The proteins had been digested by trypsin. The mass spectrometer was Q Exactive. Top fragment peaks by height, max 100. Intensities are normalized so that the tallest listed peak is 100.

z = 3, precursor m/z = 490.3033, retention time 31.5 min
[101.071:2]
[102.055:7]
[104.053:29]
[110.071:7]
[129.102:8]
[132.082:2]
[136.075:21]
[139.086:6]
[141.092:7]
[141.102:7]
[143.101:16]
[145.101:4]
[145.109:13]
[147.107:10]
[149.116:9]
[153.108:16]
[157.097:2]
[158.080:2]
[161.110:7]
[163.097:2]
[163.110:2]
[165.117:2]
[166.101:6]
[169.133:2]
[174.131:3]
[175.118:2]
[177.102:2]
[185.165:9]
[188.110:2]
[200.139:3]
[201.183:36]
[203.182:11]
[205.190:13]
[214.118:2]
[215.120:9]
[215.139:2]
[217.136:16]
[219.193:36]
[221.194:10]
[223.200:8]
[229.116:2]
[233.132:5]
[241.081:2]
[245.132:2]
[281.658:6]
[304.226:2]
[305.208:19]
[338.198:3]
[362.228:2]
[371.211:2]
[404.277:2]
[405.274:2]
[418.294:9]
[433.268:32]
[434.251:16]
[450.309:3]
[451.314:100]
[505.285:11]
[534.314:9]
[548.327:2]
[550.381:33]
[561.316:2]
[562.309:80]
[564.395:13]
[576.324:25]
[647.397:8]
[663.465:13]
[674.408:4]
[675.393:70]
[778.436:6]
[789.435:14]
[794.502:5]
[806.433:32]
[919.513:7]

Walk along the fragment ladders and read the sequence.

The precursor m/z of 490.3033 at charge 3+ translates to a neutral mass of 1467.888 Da.

For the y series, read from the C-terminus and start from water plus a proton (19.018):
y1 451.314: +432.296 = K(+304.21)
y2 550.381: +99.067 = V
y3 663.465: +113.084 = L/I
y4 794.502: +131.037 = M
Last y ion to MH+: 674.39 = a gap, not read here

b series, N-terminal end first, starting from the mass of a proton (1.007):
b1 433.268: +432.261 = Q with the terminal +304.21
b2 562.309: +129.041 = E
b3 675.393: +113.084 = L/I
b4 806.433: +131.040 = M
b5 919.513: +113.080 = L/I
From the final b ion to the full peptide (MH+, water subtracted): 531.37 = a gap, perhaps K(+304.21) + V

The matched peptide reads [iTRAQ8plex]-QELMLVK[iTRAQ8plex] and has a calculated mass of 1467.894 Da. Telling L from I takes more than these masses.

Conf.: 0.99
Annotated peaks:
| m/z | ion |
|---|---|
| 101.071 | Q immonium |
| 102.055 | E immonium |
| 104.053 | M immonium |
| 217.136 | internal LM-CO |
| 245.132 | internal LM |
| 305.208 | intact tag |
| 405.274 | a1 |
| 433.268 | b1 |
| 451.314 | y1 |
| 534.314 | a2 |
| 550.381 | y2 |
| 562.309 | b2 |
| 647.397 | a3 |
| 663.465 | y3 |
| 675.393 | b3 |
| 778.436 | a4 |
| 794.502 | y4 |
| 806.433 | b4 |
| 919.513 | b5 |